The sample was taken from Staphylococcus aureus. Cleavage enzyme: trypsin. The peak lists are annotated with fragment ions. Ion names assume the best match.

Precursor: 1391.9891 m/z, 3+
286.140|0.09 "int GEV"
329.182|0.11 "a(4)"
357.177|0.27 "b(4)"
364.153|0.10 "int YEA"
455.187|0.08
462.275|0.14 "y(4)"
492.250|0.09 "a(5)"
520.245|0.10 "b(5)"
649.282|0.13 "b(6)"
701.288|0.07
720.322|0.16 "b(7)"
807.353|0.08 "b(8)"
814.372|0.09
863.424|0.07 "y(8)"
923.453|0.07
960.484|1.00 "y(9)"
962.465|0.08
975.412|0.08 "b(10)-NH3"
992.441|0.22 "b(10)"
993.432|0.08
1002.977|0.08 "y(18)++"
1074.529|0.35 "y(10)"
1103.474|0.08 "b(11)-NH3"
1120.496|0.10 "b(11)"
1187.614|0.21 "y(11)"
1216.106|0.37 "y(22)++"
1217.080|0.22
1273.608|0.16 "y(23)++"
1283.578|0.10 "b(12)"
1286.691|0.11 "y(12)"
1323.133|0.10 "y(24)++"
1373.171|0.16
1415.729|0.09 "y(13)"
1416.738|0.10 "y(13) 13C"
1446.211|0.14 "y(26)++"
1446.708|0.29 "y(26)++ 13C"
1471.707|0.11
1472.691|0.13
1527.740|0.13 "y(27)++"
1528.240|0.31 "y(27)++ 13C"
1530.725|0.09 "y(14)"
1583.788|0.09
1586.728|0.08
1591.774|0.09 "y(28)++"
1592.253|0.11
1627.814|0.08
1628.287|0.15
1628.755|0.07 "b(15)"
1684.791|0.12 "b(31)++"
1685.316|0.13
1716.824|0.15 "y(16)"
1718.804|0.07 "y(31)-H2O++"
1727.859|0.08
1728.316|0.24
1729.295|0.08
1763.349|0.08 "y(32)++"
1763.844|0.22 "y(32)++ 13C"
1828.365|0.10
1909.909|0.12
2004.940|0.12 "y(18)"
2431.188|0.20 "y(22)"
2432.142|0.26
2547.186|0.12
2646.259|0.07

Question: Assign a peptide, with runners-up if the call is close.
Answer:
  AGEVYEASNAQYFVVDPVMVC(cam)KGEDEVLNPGNTEAMIK, 99%